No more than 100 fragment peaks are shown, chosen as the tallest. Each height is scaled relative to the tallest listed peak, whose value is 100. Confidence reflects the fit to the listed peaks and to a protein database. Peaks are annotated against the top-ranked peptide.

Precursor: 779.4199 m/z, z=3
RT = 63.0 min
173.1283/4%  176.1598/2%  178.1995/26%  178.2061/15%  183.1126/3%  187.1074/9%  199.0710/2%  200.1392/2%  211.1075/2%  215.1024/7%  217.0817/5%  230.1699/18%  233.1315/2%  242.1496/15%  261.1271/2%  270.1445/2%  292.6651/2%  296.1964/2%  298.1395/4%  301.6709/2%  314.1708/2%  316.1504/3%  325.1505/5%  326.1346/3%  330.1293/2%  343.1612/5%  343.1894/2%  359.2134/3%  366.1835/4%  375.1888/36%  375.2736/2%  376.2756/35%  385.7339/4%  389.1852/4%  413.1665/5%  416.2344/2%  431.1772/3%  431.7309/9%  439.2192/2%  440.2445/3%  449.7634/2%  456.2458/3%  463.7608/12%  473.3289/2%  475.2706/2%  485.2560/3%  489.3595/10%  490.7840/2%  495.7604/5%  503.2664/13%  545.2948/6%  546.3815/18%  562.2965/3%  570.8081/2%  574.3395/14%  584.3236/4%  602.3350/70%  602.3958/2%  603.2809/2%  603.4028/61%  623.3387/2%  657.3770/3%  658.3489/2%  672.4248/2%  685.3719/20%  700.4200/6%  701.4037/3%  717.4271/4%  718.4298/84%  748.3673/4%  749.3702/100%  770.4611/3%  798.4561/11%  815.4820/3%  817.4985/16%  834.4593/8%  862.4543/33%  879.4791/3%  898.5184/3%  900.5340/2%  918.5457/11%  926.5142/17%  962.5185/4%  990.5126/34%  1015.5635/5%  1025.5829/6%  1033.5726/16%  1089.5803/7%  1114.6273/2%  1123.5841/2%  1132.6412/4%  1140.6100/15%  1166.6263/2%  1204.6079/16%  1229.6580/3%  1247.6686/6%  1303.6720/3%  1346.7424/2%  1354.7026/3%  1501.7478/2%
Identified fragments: y_1 376.2756; y_2 489.3595; y_3 546.3815; y_4 603.4028; y_5 718.4298; y_6 817.4985; y_7 918.5457; y_8 1033.5726; y_9 1132.6412; y_10 1247.6686; y_11 1346.7424; b_1 359.2134; b_2 416.2344; b_3 503.2664; b_4 602.3350; b_5 749.3702; b_6 862.4543; b_7 990.5126; b_8 1089.5803; b_9 1204.6079; b_10 1303.6720; y_5-NH3 701.4037; y_7-H2O 900.5340; y_8-H2O 1015.5635; y_9-H2O 1114.6273; y_10-H2O 1229.6580; b_3-H2O 485.2560; b_4-H2O 584.3236; b_5-CH4SO 685.3719; b_6-CH4SO 798.4561; b_7-CH4SO 926.5142; b_8-CH4SO 1025.5829; b_9-CH4SO 1140.6100; b_11-CH4SO 1354.7026; b_12-H2O 1501.7478; a_3 475.2706; a_4 574.3395; a_6 834.4593; a_7 962.5185; internal SV 187.1074; internal DT-H2O 199.0710; internal VD 215.1024; internal DT 217.0817; internal M[Oxidation]L-CO 233.1315; internal LQ 242.1496; internal M[Oxidation]L 261.1271; internal VDT-H2O 298.1395; internal VDV 314.1708; internal VDT 316.1504; internal DVD 330.1293; internal QVD 343.1612; internal M[Oxidation]LQ 389.1852; internal DVDT 431.1772; internal LQVD 456.2458; whole tag 230.1699
Top candidate: [TMT6plex]-EGSVM[Oxidation]LQVDVDTVN[Deamidated]GGLK[TMT6plex], 0.99
Molecular formula: C94[13C]8H172N22[15N]2O35S; Monoisotopic mass: 2335.2347 Da; Precursor mass error: +1.4 ppm; Explained intensity: 78%; Source protein: Selenium-binding protein 2 (Selenbp2, Q63836); Taxon: Mus musculus; Measured neutral mass: 2335.238 Da

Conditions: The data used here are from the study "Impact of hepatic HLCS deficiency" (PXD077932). Derived from Mus musculus. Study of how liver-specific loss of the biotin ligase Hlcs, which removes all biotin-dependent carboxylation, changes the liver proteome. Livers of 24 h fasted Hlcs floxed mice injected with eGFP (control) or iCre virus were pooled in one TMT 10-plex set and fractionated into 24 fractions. Experimental condition: run type: fraction series; material: liver; genotype: Hlcs floxed; time: 24 h fasted; tmt mix: eGFP-injected control and iCre-injected Hlcs liver knockout; fraction: 16. Protease for the digest: trypsin. Run on Orbitrap Fusion Lumos, fragmented with HCD.